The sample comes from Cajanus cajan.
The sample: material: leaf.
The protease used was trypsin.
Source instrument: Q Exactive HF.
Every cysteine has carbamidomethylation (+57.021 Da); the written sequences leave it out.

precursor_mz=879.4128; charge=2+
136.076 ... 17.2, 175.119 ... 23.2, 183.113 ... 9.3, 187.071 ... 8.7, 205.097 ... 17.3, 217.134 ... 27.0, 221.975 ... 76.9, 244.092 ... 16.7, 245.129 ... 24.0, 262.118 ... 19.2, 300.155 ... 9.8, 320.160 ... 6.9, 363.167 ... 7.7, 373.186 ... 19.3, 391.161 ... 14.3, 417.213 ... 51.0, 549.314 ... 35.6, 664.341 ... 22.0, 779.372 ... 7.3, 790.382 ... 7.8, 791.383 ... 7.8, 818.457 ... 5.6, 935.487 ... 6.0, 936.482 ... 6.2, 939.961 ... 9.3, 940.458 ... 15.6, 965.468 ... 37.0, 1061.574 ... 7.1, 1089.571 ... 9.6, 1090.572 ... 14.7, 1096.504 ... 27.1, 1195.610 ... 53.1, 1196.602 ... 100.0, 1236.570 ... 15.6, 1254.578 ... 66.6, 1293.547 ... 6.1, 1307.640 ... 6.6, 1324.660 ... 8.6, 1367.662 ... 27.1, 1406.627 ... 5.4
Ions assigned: 175.119: y1+; 205.097: b2+; 244.092: internal GGE; 262.118: b3+; 300.155: internal GEL; 363.167: a4+; 391.161: b4+; 549.314: y4+; 664.341: y5+; 779.372: y6+; 965.468: y8+; 1096.504: y9+; 1236.570: y11-H2O+; 1254.578: y11+; 1367.662: y12+
Interpretation: FGGELGTMSVDDFINR
Chance of being right: 99%
Error: +1.1 ppm
Matched intensity: 40%
Cleavages seen: 10 of 15
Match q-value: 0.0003
Order not fixed by the main ion series: F1-G2, G6-T7, S9-V10, F13-N15